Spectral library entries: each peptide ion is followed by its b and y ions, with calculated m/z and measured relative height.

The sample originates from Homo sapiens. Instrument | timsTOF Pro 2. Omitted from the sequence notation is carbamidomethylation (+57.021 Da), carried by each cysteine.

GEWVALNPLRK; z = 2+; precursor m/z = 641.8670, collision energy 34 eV
BEGIN PEAKS
mz:303.214 int:9 <y2>
mz:373.151 int:45 <b3>
mz:472.219 int:11 <b4>
mz:513.351 int:25 <y4>
mz:543.256 int:9 <b5>
mz:627.394 int:15 <y5>
mz:656.340 int:12 <b6>
mz:740.478 int:19 <y6>
mz:770.383 int:9 <b7>
mz:811.515 int:100 <y7>
mz:910.583 int:20 <y8>
mz:1096.663 int:3 <y9>
END PEAKS

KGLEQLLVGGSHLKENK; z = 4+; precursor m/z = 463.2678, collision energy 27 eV
BEGIN PEAKS
mz:261.156 int:16 <y2>
mz:299.208 int:4 <b3>
mz:335.200 int:23 <b6^2>
mz:384.722 int:31 <y6^2>
mz:390.198 int:21 <y3>
mz:428.238 int:61 <y7^2>
mz:428.250 int:8 <b4>
mz:456.749 int:16 <y8^2>
mz:485.259 int:78 <y9^2>
mz:518.293 int:24 <y4>
mz:534.793 int:100 <y10^2>
mz:556.309 int:30 <b5>
mz:591.336 int:33 <y11^2>
mz:631.377 int:16 <y5>
mz:647.878 int:31 <y12^2>
mz:669.393 int:56 <b6>
mz:768.436 int:34 <y6>
mz:782.477 int:57 <b7>
mz:855.468 int:25 <y7>
mz:912.490 int:18 <y8>
mz:969.511 int:33 <y9>
mz:1068.580 int:8 <y10>
END PEAKS

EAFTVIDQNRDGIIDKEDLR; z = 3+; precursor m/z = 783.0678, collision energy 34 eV
BEGIN PEAKS
mz:288.203 int:65 <y2>
mz:449.203 int:54 <b4>
mz:660.367 int:47 <y5>
mz:722.381 int:79 <y12^2>
mz:775.394 int:25 <y6>
mz:776.383 int:51 <b7>
mz:786.410 int:60 <y13^2>
mz:843.924 int:56 <y14^2>
mz:844.418 int:86 <b15^2>
mz:900.466 int:66 <y15^2>
mz:950.000 int:100 <y16^2>
mz:1000.524 int:49 <y17^2>
mz:1001.563 int:75 <y8>
mz:1018.484 int:87 <b9>
mz:1058.584 int:54 <y9>
mz:1074.058 int:55 <y18^2>
mz:1174.585 int:56 <b10>
mz:1289.612 int:55 <b11>
END PEAKS

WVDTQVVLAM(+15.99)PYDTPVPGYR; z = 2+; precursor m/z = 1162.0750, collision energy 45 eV
BEGIN PEAKS
mz:492.257 int:100 <y4>
mz:502.230 int:14 <b4>
mz:688.378 int:78 <y6>
mz:729.357 int:89 <b6>
mz:789.425 int:33 <y7>
mz:828.425 int:46 <b7>
mz:941.509 int:83 <b8>
mz:1012.546 int:29 <b9>
mz:1159.582 int:31 <b10>
mz:1164.568 int:90 <y10>
mz:1311.604 int:18 <y11>
mz:1419.698 int:56 <b12>
mz:1594.793 int:78 <y14>
END PEAKS

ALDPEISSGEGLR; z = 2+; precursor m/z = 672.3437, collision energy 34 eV
BEGIN PEAKS
mz:300.155 int:33 <b3>
mz:474.267 int:39 <y4>
mz:526.251 int:51 <b5>
mz:618.321 int:100 <y6>
mz:705.353 int:75 <y7>
mz:818.437 int:72 <y8>
mz:947.479 int:34 <y9>
mz:1044.532 int:48 <y10>
mz:1159.559 int:47 <y11>
mz:1272.643 int:29 <y12>
END PEAKS

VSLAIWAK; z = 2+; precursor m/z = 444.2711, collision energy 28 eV
BEGIN PEAKS
mz:404.229 int:52 <y3>
mz:517.313 int:100 <y4>
mz:588.350 int:53 <y5>
mz:701.434 int:87 <y6>
mz:788.466 int:40 <y7>
END PEAKS

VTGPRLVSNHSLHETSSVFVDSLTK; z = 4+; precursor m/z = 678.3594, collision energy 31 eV
BEGIN PEAKS
mz:361.245 int:12 <y3>
mz:448.277 int:48 <y4>
mz:498.274 int:74 <y9^2>
mz:563.304 int:89 <y5>
mz:624.383 int:84 <b6>
mz:656.835 int:88 <y12^2>
mz:662.372 int:50 <y6>
mz:764.405 int:53 <b14^2>
mz:809.440 int:100 <y7>
mz:814.929 int:86 <b15^2>
mz:893.952 int:67 <y16^2>
mz:901.961 int:41 <b17^2>
mz:908.509 int:53 <y8>
mz:924.526 int:23 <b9>
mz:951.495 int:48 <b18^2>
mz:995.541 int:77 <y9>
mz:1025.029 int:58 <b19^2>
mz:1082.573 int:48 <y10>
mz:1148.617 int:24 <b11>
mz:1183.620 int:30 <y11>
END PEAKS

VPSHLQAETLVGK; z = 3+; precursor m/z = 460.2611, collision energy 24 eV
BEGIN PEAKS
mz:416.287 int:26 <y4>
mz:479.782 int:23 <y9^2>
mz:517.334 int:32 <y5>
mz:534.303 int:42 <b5>
mz:548.311 int:41 <y10^2>
mz:591.828 int:51 <y11^2>
mz:640.354 int:100 <y12^2>
mz:646.377 int:29 <y6>
mz:662.362 int:21 <b6>
mz:717.414 int:17 <y7>
mz:733.399 int:22 <b7>
mz:845.473 int:13 <y8>
mz:958.557 int:16 <y9>
mz:1076.573 int:5 <b10>
mz:1095.616 int:25 <y10>
END PEAKS

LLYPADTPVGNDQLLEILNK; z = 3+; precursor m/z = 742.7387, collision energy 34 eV
BEGIN PEAKS
mz:227.175 int:24 <b2>
mz:261.156 int:43 <y2>
mz:374.240 int:15 <y3>
mz:390.239 int:37 <b3>
mz:421.771 int:46 <y7^2>
mz:485.800 int:26 <y8^2>
mz:487.324 int:29 <y4>
mz:543.314 int:35 <y9^2>
mz:600.335 int:51 <y10^2>
mz:616.366 int:76 <y5>
mz:628.846 int:19 <y11^2>
mz:673.356 int:5 <b6>
mz:726.906 int:49 <y13^2>
mz:729.451 int:100 <y6>
mz:774.403 int:30 <b7>
mz:777.430 int:34 <y14^2>
mz:834.944 int:27 <y15^2>
mz:842.535 int:55 <y7>
mz:871.456 int:40 <b8>
mz:918.989 int:87 <y17^2>
mz:970.524 int:27 <b9>
mz:970.593 int:29 <y8>
mz:1000.520 int:38 <y18^2>
mz:1027.546 int:17 <b10>
mz:1085.620 int:24 <y9>
mz:1141.589 int:15 <b11>
mz:1199.663 int:19 <y10>
mz:1256.616 int:17 <b12>
mz:1256.684 int:6 <y11>
mz:1355.753 int:12 <y12>
mz:1384.674 int:13 <b13>
END PEAKS

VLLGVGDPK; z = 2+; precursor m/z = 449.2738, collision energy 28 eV
BEGIN PEAKS
mz:213.160 int:17 <b2>
mz:244.166 int:59 <y2>
mz:326.244 int:25 <b3>
mz:383.265 int:14 <b4>
mz:416.214 int:22 <y4>
mz:482.334 int:37 <b5>
mz:515.282 int:16 <y5>
mz:572.304 int:77 <y6>
mz:685.388 int:100 <y7>
mz:798.472 int:17 <y8>
END PEAKS

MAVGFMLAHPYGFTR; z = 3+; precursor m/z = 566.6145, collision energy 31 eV
BEGIN PEAKS
mz:276.167 int:52 <y2>
mz:439.219 int:36 <y7^2>
mz:474.738 int:35 <y8^2>
mz:480.257 int:10 <y4>
mz:531.280 int:44 <y9^2>
mz:596.800 int:33 <y10^2>
mz:643.320 int:22 <y5>
mz:670.334 int:42 <y11^2>
mz:698.845 int:23 <y12^2>
mz:740.373 int:100 <y6>
mz:748.379 int:42 <y13^2>
mz:783.898 int:53 <y14^2>
mz:877.432 int:52 <y7>
mz:948.469 int:32 <y8>
mz:958.464 int:19 <b9>
mz:1061.553 int:25 <y9>
mz:1192.593 int:8 <y10>
mz:1396.683 int:23 <y12>
END PEAKS